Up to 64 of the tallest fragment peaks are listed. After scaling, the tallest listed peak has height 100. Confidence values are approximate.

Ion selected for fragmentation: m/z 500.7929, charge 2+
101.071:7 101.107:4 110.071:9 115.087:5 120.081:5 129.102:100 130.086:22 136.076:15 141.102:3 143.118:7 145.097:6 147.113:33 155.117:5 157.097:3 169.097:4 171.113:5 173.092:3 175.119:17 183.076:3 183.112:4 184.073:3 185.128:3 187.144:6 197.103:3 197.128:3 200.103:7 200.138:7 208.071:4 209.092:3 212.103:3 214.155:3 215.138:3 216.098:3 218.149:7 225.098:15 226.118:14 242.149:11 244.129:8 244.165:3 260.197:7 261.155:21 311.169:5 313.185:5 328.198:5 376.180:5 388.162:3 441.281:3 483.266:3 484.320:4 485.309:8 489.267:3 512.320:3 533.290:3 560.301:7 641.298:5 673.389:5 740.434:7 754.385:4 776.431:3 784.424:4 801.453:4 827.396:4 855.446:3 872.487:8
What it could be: {"KAQIALDNK": "99%"}
PTMs: none; Matched intensity: 54%; Backbone bonds with an ion: 8 of 8; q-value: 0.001; Source protein: Uncharacterized protein (PCOR1329_LOCUS33550, A0ABN9SXL7); Residues: 72-80; Measured neutral mass: 999.571 Da; Order not fixed by the main ion series: none
Explained peaks: 101.071: Imm-Q | 101.107: a1 | 129.102: y1-H2O | 130.086: y1-NH3 | 147.113: y1 | 183.112: b2-NH3 | 200.138: b2 | 244.129: y2-NH3 | 261.155: y2 | 311.169: b3-NH3 | 313.185: AQI internal | 328.198: b3 | 376.180: y3 | 441.281: b4 | 489.267: y4 | 512.320: b5 | 560.301: y5 | 673.389: y6 | 740.434: b7 | 784.424: y7-NH3 | 801.453: y7 | 855.446: y8-NH3 | 872.487: y8

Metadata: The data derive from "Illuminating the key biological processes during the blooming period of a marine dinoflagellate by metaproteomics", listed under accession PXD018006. Taxonomy: Prorocentrum donghaiense. Digestion of the proteins employed trypsin. Note that the data were acquired on Q Exactive HF with HCD fragmentation.